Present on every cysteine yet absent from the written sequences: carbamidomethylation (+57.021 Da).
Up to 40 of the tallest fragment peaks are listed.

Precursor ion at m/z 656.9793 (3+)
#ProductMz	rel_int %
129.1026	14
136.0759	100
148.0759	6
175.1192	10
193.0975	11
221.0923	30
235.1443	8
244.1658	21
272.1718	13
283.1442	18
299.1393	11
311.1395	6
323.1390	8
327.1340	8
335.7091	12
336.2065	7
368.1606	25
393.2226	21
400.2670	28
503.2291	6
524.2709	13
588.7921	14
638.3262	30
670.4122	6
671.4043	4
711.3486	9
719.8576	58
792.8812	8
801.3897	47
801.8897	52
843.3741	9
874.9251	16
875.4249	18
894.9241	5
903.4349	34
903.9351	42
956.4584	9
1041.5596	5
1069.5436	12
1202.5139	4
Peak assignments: 175.1192 y1; 272.1718 y2; 400.2670 y3; 670.4122 y5; 335.7091 y5²⁺; 393.2226 y6²⁺; 524.2709 y8²⁺; 588.7921 y9²⁺; 638.3262 y10²⁺; 719.8576 y11²⁺; 801.3897 y12²⁺; 874.9251 y13²⁺; 903.4349 y14²⁺; 221.0923 b2; 368.1606 b3; 711.3486 y11-NH3²⁺; 792.8812 y12-NH3²⁺; 894.9241 y14-NH3²⁺; 193.0975 a2; 283.1442 internal FY-CO; 299.1393 internal YY-CO; 311.1395 internal FY; 327.1340 internal YY; 136.0759 imm(Y); 801.8897 y12²⁺ 13C; 875.4249 y13²⁺ 13C; 903.9351 y14²⁺ 13C
ID: YGFYYVEFN(deam)DRNKPR [highly likely, 95%]
Modified residues: deamidation on N9; Monoisotopic mass: 1967.9166 Da; Matched intensity: 85%; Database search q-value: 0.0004; Protein: Lactase-like protein (LCTL, Q6UWM7); Location: 471-485; Precursor neutral mass: 1967.916 Da; Order not fixed by the main ion series: F8-N9, R11-N12

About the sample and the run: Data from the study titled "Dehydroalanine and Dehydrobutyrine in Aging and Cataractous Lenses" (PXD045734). The sample was prepared from Homo sapiens. Protein digestion was performed with trypsin. Note that the data were acquired on Q Exactive with HCD fragmentation.